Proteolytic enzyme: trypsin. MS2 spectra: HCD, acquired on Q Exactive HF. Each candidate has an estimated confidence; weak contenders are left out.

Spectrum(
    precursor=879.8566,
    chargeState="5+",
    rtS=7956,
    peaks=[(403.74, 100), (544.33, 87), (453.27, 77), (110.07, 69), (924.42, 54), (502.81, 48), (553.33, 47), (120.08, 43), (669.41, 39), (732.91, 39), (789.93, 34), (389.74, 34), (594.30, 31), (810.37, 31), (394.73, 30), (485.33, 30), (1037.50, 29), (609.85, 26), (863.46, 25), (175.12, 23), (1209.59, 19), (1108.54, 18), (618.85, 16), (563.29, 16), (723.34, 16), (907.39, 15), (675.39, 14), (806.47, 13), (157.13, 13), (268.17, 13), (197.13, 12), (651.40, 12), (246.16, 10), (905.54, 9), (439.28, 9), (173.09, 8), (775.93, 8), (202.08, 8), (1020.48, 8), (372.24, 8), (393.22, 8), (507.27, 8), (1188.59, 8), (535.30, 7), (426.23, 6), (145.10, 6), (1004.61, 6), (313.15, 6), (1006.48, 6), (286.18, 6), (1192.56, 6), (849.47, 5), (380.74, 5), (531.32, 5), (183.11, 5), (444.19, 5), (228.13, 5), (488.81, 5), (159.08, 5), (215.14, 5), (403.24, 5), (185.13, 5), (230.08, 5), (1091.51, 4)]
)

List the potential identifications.
- [+229.1629]-AALPSHVVTMLDNFPTNLHPMSQLSAAITALNSESNFAR - firm

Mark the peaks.
y1 (175.12) | y2 (246.16) | y3 (393.22) | y4 (507.27) | y5 (594.30) | y6 (723.34) | y7 (810.37) | y8 (924.42) | y9 (1037.50) | y10 (1108.54) | y11 (1209.59) | b2 (372.24) | b3 (485.33) | b5 (669.41) | b6 (806.47) | b6^2+ (403.74) | b7 (905.54) | b7^2+ (453.27) | b8 (1004.61) | b8^2+ (502.81) | b9^2+ (553.33) | b10^2+ (618.85) | b11^2+ (675.39) | b12^2+ (732.91) | b13^2+ (789.93) | b14^2+ (863.46) | y8-NH3 (907.39) | y9-NH3 (1020.48) | y10-NH3 (1091.51) | y11-NH3 (1192.56) | b5-H2O (651.40) | b6-H2O^2+ (394.73) | b9-H2O^2+ (544.33) | b10-H2O^2+ (609.85) | internal TA-CO (145.10) | internal AL-CO (157.13) | internal SA (159.08) | internal TA (173.09) | internal AL (185.13) | internal IT-H2O (197.13) | internal NS (202.08) | internal IT (215.14) | internal NL (228.13) | internal DN (230.08) | internal AIT-H2O (268.17) | internal AIT (286.18) | internal PTN (313.15) | internal PTNL (426.23) | internal PMSQ (444.19) | internal PTNLH (563.29) | imm(H) (110.07) | imm(F) (120.08)

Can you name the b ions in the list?
b2, b3, b5, b6, b7, b8, b9, b10, b11, b12, b13 and b14.